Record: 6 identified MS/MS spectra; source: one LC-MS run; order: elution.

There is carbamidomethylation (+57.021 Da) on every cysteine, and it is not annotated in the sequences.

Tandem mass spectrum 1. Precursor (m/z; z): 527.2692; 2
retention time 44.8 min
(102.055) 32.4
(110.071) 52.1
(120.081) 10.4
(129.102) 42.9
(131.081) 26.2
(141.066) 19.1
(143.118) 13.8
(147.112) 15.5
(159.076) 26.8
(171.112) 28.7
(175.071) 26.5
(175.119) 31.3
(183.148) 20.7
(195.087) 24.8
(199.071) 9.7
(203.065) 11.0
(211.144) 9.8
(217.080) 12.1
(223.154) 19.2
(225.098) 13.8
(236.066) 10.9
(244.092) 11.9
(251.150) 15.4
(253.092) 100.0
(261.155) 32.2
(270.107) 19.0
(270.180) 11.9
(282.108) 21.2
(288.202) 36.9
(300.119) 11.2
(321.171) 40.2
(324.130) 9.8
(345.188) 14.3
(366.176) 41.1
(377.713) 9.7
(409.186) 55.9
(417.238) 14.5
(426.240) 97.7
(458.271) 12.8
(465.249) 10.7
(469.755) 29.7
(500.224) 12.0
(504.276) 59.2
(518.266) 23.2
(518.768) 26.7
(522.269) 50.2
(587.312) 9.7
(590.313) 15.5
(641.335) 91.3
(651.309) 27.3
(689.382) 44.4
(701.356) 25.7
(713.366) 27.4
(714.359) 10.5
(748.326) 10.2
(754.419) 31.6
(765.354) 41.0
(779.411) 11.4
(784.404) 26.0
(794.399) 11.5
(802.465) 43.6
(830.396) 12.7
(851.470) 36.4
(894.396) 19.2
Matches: {"DSPLHSEIR": "99%"}
Mass error: -1.2 ppm
Matched peaks:
102.055  imm. E
110.071  imm. H
175.071  a2
175.119  y1
203.065  b2
282.108  b3-H2O
288.202  y2
300.119  b3
321.171  y5²⁺
377.713  y6²⁺
426.240  y7²⁺
469.755  y8²⁺
504.276  y4
518.266  precursor-H2O²⁺
518.768  precursor-H2O²⁺+i
641.335  y5
748.326  b7-H2O
754.419  y6
851.470  y7
Further peaks fit a co-eluting peptide: DHIVTLDNK [z=2] - y1 147.112, b2 253.092, y2 261.155, b3 366.176, y5 590.313, y6 689.382, b7 794.399, y7 802.465

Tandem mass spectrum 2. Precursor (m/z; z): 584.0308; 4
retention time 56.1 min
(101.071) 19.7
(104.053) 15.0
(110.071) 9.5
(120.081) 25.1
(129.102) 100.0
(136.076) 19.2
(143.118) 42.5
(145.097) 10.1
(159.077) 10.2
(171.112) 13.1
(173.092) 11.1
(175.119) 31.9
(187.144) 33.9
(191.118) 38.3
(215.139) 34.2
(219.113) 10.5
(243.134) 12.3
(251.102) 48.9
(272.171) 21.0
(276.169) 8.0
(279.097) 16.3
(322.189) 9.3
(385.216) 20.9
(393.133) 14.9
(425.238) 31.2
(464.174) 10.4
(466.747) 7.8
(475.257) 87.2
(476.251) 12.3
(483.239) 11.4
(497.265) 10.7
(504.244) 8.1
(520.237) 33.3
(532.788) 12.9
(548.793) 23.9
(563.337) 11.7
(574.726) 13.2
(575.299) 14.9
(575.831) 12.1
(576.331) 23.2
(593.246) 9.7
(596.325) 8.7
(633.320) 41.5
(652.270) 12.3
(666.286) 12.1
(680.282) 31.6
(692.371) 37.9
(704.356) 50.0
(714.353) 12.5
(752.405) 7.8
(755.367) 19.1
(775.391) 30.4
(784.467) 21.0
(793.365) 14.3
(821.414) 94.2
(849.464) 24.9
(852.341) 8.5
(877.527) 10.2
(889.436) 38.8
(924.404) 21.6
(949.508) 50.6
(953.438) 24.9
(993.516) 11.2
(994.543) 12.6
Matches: {"GLQGDEHCASITAGSPGVLHGNR": "90%"}
Mass error: -1.6 ppm
Matched peaks:
101.071  imm. Q
110.071  imm. H
143.118  a2
171.112  b2
175.119  y1
425.238  y8²⁺
483.239  y4
497.265  y10²⁺
532.788  y11²⁺
596.325  y5
752.405  y7
849.464  y8
993.516  y10
Further peaks fit a co-eluting peptide: DYNAALSEER [z=2] - b2 279.097, b4 464.174, y4 520.237, y5 633.320, y6 704.356, y7 775.391, y8 889.436

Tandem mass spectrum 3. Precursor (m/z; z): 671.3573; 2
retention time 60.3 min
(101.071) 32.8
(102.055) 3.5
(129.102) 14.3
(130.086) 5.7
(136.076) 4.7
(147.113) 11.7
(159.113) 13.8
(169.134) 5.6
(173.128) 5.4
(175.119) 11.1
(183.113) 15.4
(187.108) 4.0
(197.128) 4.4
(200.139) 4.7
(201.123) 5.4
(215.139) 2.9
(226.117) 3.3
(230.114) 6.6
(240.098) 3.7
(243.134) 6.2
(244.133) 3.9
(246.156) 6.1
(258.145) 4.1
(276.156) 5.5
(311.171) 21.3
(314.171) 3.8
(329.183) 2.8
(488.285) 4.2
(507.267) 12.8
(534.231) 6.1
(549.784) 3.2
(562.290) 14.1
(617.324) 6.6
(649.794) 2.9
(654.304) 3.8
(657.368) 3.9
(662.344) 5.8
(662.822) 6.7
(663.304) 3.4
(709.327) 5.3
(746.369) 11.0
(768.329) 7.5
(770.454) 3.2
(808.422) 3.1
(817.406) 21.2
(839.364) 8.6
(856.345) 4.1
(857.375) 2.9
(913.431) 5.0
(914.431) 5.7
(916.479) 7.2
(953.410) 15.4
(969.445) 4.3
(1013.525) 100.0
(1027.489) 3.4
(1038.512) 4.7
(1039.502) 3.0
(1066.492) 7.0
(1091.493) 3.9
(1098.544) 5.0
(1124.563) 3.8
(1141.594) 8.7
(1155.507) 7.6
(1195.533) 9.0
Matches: {"VTQPVAEEIEAR": "99%"}
Mass error: +4.8 ppm
Matched peaks:
101.071  imm. Q
102.055  imm. E
169.134  int PV-CO
173.128  a2
175.119  y1
183.113  b2-H2O
197.128  int PV
201.123  b2
215.139  int EI-CO
226.117  int QP
230.114  int TQ
243.134  int EI
246.156  y2
311.171  b3-H2O
314.171  int IEA
329.183  b3
488.285  y4
507.267  y9²⁺
562.290  y10-H2O²⁺
617.324  y5
662.344  precursor-H2O²⁺
746.369  y6
817.406  y7
916.479  y8
1013.525  y9
1124.563  y10-NH3
1141.594  y10
Further peaks fit a co-eluting peptide: RFDDYAANLEK [z=2] - y1 147.113, y2 276.156, b4 534.231, b6 768.329, y7 808.422, b7 839.364, b8 953.410, b9 1066.492, b10 1195.533

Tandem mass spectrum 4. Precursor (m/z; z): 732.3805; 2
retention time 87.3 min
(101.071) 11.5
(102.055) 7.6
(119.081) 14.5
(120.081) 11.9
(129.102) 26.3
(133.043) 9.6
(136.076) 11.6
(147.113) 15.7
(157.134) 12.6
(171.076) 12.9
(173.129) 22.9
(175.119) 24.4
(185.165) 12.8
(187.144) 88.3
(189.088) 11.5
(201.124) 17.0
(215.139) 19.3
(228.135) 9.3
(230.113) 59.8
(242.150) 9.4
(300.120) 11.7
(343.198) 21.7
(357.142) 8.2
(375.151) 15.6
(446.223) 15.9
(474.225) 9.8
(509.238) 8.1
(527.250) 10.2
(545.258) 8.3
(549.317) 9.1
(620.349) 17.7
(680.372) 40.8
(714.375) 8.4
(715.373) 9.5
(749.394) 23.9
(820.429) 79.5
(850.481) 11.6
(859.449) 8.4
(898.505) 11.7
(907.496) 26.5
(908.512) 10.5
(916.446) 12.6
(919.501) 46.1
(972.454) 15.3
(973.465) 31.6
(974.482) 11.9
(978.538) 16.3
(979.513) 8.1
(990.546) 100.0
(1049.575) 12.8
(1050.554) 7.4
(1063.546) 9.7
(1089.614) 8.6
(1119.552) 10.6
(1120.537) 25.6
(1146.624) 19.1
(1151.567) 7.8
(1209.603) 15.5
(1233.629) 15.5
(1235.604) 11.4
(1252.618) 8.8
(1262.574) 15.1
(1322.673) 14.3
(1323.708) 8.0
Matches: {"STEGVAVAEAFVQR": "99%"}
Mass error: +3.3 ppm
Matched peaks:
101.071  imm. Q
102.055  imm. E
120.081  imm. F
171.076  b2-H2O
175.119  y1
189.088  b2
228.135  int GVA
242.150  int AVA
300.120  b3-H2O
357.142  b4-H2O
375.151  b4
446.223  a5
474.225  b5
527.250  b6-H2O
545.258  b6
549.317  y4
620.349  y5
715.373  b8
749.394  y6
820.429  y7
919.501  y8
990.546  y9
1089.614  y10
1146.624  y11
Further peaks fit a co-eluting peptide: TIGGENTTVLCAAGGLPGELHK [z=3] - y1 147.113, b2 215.139, y6 680.372, y8 850.481, y9 907.496, y10 978.538, y11 1049.575, y12 1209.603

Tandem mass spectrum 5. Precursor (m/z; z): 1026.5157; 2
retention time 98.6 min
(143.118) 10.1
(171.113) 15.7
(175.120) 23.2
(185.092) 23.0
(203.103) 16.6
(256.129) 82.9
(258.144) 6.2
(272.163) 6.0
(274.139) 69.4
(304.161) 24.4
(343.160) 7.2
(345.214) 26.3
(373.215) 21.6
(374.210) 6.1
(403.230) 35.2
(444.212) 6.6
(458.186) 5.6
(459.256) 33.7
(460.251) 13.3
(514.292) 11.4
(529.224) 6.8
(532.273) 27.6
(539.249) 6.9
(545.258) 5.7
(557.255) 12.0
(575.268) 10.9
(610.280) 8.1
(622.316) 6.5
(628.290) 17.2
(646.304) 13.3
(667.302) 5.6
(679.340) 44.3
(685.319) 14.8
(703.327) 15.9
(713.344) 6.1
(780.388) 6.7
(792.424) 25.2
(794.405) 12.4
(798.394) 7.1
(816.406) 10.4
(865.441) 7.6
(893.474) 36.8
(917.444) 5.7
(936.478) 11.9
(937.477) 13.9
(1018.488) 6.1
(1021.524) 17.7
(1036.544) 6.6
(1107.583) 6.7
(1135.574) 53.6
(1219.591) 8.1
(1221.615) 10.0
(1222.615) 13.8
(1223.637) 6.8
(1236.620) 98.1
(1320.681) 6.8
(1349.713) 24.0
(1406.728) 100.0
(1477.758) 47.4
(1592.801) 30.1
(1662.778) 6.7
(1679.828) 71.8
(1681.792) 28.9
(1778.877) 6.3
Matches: {"TTAVSDAGLTNQTLFEVER": "99%"}
Mass error: -0.1 ppm
Matched peaks:
143.118  int AV-CO
171.113  int AV
175.120  y1
185.092  b2-H2O
203.103  b2
256.129  b3-H2O
258.144  int AVS
274.139  b3
304.161  y2
403.230  y3
532.273  y4
557.255  b6-H2O
575.268  b6
628.290  b7-H2O
646.304  b7
679.340  y5
685.319  b8-H2O
703.327  b8
792.424  y6
798.394  b9-H2O
816.406  b9
893.474  y7
1021.524  y8
1135.574  y9
1219.591  y10-NH3
1236.620  y10
1349.713  y11
1406.728  y12
1477.758  y13
1592.801  y14
1662.778  y15-NH3
1679.828  y15
1778.877  y16

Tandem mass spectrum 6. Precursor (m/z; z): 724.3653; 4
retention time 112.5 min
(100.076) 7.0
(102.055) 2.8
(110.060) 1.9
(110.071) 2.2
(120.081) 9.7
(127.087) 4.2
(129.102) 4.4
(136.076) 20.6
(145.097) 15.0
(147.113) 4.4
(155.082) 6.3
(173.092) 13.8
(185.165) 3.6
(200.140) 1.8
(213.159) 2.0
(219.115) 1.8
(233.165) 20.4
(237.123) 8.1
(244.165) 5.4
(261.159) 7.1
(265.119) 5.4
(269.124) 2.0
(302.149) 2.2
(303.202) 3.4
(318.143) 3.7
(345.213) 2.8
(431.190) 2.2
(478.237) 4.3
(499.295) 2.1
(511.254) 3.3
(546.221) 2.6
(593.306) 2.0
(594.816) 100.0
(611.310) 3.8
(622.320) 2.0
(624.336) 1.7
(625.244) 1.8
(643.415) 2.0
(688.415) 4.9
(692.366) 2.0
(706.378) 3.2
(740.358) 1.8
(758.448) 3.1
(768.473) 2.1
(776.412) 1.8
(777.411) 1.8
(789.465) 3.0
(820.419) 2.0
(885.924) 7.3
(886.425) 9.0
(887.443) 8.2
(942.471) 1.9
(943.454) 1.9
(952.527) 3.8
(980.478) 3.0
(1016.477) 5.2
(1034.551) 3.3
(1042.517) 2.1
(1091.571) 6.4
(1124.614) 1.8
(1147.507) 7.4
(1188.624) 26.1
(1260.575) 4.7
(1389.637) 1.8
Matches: {"ATYTPNLHLIPGNLELMEFEHETPK": "99%"}
Mass error: +0.0 ppm
Matched peaks:
102.055  imm. E
110.071  imm. H
120.081  imm. F
129.102  y1-H2O
136.076  imm. Y
145.097  a2
147.113  y1
155.082  b2-H2O
173.092  b2
244.165  y2
269.124  int PGN
318.143  b3-H2O
345.213  y3
511.254  int PGNLE
593.306  y5-H2O
611.310  y5
624.336  int PGNLEL
688.415  int PNLHLI
740.358  y6
885.924  y15²⁺
886.425  y15²⁺+i
942.471  y16²⁺
1016.477  y8
1124.614  b10
1147.507  y9
1260.575  y10
1389.637  y11
Further peaks fit a co-eluting peptide: FIPGFEDQLVGVK [z=2] - b2 261.159, y3 303.202, y6 643.415, y9 1034.551, y10 1091.571, y11 1188.624

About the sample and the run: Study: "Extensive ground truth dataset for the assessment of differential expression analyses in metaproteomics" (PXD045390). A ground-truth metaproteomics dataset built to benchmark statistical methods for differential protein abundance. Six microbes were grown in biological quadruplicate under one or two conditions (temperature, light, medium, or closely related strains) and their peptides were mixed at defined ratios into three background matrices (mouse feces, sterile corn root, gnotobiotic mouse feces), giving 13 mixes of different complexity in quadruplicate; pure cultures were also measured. Protein cleavage by trypsin. Instrument: Orbitrap Exploris 480, HCD.